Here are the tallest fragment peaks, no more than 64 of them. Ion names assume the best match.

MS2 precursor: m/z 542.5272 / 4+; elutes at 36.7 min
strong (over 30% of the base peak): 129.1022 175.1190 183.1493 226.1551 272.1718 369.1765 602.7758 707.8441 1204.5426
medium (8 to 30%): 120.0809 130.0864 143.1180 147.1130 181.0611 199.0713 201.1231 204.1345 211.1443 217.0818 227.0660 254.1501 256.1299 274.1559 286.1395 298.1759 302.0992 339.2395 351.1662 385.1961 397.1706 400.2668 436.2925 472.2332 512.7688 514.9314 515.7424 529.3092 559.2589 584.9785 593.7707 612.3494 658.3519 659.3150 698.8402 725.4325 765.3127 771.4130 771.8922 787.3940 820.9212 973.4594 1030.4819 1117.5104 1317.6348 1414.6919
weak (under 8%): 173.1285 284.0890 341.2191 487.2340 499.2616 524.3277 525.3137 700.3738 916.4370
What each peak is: y13++ at 707.84, int(PK) at 226.16, int(LP-CO) at 183.15, y11 at 1204.54, y11++ at 602.78, y1 at 175.12, y2 at 272.17, int(LP) at 211.14, y9++ at 515.74, y4 at 529.31, y5 at 658.35, y9 at 1030.48, y10 at 1117.51, b2-H2O at 227.07, y3 at 400.27, b4-H2O at 397.17, y6 at 787.39, y10++ at 559.26, y13-H2O++ at 698.84, int(PLS) at 298.18, y12++ at 659.32, int(DGL) at 286.14, y6-H2O++ at 385.20, int(LS) at 201.12, int(LPK) at 339.24, a2 at 217.08, y11-H2O++ at 593.77, b3 at 302.10, y8 at 973.46, y13+++ at 472.23, y14++ at 771.89, int(LPKP) at 436.29, y12 at 1317.63, y14+++ at 514.93, y16+++ at 584.98, y13 at 1414.69, y8++ at 487.23, y7 at 916.44, int(LS-CO) at 173.13, b3-H2O at 284.09
Sequence: EDGLLPKPLSSGGEEEEKPR (almost certain)
Elemental formula: C92H151N25O35
Intensity explained: 69%
Bond coverage: 16 of 19
Precursor neutral mass: 2166.080 Da

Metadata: The sample material stems from Homo sapiens. Experimental condition: clinical group: histologically normal; time: adult; material: CD4+ T cells; extract: basic reversed-phase peptide fractionation; method: basic reversed-phase fractionation, LTQ Orbitrap Elite; fraction: 15. Proteolysis was carried out with trypsin. How were the ions fragmented? By HCD.